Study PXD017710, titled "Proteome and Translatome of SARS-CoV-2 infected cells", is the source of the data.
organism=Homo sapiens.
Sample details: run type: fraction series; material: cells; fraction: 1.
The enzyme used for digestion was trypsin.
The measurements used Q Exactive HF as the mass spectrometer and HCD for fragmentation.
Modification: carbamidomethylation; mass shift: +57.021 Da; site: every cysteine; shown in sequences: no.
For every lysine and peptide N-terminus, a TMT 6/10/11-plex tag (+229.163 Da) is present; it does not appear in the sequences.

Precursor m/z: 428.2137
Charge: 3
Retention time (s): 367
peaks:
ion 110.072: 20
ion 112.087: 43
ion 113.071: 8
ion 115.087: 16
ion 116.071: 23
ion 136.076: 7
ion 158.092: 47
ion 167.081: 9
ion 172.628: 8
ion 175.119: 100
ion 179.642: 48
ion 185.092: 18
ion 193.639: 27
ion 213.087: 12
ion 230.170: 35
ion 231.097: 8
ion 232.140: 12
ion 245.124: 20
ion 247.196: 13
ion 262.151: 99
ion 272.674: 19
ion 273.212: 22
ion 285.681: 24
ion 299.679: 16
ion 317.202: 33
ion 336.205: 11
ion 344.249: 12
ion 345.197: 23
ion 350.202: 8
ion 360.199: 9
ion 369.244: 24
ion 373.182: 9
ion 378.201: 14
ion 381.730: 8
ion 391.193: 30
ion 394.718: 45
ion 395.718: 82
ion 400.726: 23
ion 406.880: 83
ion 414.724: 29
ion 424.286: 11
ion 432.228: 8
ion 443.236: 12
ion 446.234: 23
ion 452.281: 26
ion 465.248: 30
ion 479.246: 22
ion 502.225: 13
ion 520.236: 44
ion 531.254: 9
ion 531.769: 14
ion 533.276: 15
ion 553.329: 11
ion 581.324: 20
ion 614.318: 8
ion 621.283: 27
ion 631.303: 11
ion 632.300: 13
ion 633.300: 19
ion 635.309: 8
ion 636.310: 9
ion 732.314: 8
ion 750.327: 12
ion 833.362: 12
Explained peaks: 175.12: y1; 262.15: y2; 391.19: y3; 520.24: y4; 621.28: y5; 750.33: y6; 193.64: b1(2+); 158.09: y1-NH3; 245.12: y2-NH3; 373.18: y3-H2O; 502.23: y4-H2O; 732.31: y6-H2O; 833.36: y7-CH4SO; 406.88: precursor-CH4SO(3+); 112.09: immonium R-NH3; 230.17: tag ion
Assignment: RM(ox)ETEESR
Certainty: 99%
Other contenders: none close
Formula: C47[13C]4H88N15[15N]O20S | Bond coverage: 7 of 7 | Organism: Homo sapiens | Residues whose order the peaks leave open: none